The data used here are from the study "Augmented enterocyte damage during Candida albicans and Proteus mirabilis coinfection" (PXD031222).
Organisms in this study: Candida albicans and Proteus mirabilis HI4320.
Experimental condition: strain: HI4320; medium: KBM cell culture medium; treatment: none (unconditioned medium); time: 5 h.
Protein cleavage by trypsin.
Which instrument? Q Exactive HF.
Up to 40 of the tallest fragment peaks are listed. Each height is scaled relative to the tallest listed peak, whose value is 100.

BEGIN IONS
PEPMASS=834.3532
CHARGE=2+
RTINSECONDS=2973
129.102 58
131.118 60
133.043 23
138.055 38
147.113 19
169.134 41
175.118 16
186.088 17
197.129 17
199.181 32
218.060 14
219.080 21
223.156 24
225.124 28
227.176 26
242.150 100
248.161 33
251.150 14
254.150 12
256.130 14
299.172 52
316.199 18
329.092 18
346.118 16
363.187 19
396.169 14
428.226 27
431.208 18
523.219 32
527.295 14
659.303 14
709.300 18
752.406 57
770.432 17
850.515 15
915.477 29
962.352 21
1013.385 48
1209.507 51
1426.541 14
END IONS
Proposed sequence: LQGC[Carbamidomethyl]PVGC[Carbamidomethyl]SWC[Carbamidomethyl]DTK
Conf.: 0.99
Elemental formula: C68H106N20O23S3; Error: +1.0 ppm; Share of listed intensity explained: 45%; Bonds covered: 9 of 13; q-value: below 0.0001; From protein: 7-carboxy-7-deazaguanine synthase (queE, B4F237); Position in protein: 28-41; Precursor neutral mass: 1666.692 Da; Residues the ladder does not order: L1-Q2, P5-V6, G7-S9
Fragment matches: 242.15: b2+; 129.10: y1-H2O+; 299.17: b3+; 1209.51: y10+; 1013.39: y8+; 248.16: y2+; 523.22: y4+; 225.12: b2-NH3+; 133.04: immonium C(cam); 147.11: y1+; 363.19: y3+; 709.30: y5+; 346.12: int. QGC[Carbamidomethyl]; 254.15: int. PVG